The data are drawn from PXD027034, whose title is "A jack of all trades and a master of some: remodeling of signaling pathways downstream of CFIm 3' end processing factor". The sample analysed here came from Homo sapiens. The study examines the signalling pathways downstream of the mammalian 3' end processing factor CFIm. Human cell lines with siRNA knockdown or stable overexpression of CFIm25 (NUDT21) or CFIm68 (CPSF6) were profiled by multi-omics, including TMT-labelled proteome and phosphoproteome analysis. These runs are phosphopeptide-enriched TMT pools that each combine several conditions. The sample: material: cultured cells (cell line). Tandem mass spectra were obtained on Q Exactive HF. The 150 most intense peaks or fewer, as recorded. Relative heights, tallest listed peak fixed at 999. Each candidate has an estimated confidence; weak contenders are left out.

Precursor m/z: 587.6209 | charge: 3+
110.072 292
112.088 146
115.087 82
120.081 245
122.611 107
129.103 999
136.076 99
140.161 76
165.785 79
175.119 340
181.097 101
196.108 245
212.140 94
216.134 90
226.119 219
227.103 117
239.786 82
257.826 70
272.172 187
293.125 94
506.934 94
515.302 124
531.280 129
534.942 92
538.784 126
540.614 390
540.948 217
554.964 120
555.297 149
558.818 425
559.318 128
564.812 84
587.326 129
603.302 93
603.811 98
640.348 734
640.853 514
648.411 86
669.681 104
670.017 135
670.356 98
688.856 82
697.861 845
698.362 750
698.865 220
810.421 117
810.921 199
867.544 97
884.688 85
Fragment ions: no ion series assigned
Peptide: unassigned